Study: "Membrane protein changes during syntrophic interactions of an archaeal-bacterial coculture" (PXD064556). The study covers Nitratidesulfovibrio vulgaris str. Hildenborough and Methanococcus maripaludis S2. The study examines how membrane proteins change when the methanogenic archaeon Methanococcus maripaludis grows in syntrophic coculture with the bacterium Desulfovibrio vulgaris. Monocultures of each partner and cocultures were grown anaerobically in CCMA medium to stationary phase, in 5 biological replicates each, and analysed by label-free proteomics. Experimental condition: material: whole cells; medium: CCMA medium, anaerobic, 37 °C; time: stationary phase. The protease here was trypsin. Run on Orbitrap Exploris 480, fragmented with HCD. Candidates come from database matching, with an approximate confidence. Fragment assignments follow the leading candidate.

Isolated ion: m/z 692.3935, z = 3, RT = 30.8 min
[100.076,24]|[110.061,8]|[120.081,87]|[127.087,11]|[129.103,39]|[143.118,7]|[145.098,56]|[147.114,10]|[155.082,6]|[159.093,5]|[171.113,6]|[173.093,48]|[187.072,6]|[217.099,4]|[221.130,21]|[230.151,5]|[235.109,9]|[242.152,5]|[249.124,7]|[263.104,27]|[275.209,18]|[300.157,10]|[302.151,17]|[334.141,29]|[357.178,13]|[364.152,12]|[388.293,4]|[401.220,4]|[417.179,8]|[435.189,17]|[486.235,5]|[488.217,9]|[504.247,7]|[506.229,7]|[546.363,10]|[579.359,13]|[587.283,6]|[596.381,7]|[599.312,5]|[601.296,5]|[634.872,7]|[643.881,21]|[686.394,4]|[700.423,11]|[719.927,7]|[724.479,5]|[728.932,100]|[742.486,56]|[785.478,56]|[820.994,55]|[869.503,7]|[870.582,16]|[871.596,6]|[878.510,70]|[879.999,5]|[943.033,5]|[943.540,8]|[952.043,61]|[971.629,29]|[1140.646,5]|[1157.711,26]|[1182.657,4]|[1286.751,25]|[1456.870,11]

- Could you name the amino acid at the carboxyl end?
  K (lysine).

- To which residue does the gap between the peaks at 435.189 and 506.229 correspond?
  Difference 71.040, in line with alanine (A) (residue mass 71.037).

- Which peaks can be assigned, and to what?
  [(147.114, "y1+"), (275.209, "y2+"), (388.293, "y3+"), (546.363, "y5+"), (742.486, "y7+"), (870.582, "y8+"), (971.629, "y9+"), (1157.711, "y10+"), (579.359, "y10++"), (1286.751, "y11+"), (643.881, "y11++"), (700.423, "y12++"), (1456.870, "y13+"), (728.932, "y13++"), (785.478, "y14++"), (820.994, "y15++"), (878.510, "y16++"), (952.043, "y17++"), (173.093, "b2+"), (435.189, "b4+"), (506.229, "b5+"), (129.103, "y1-H2O+"), (724.479, "y7-H2O+"), (634.872, "y11-H2O++"), (719.927, "y13-H2O++"), (869.503, "y16-H2O++"), (943.033, "y17-H2O++"), (155.082, "b2-H2O+"), (302.151, "b3-H2O+"), (417.179, "b4-H2O+"), (488.217, "b5-H2O+"), (601.296, "b6-H2O+"), (145.098, "a2+"), (686.394, "parent-H2O+++"), (143.118, "internal LG-CO"), (171.113, "internal LG"), (187.072, "internal DA"), (221.130, "internal TF-CO"), (230.151, "internal TK"), (235.109, "internal FD-CO"), (242.152, "internal ALG"), (249.124, "internal TF"), (263.104, "internal FD"), (300.157, "internal DAL"), (334.141, "internal FDA"), (357.178, "internal DALG"), (364.152, "internal TFD"), (486.235, "internal GIEW"), (596.381, "internal PVGTIK"), (120.081, "F immonium"), (159.093, "W immonium"), (943.540, "y17-H2O++ isotope")]

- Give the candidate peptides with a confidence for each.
  ATFDALGIEWTKPVGTIKK
Chance of being right: 0.99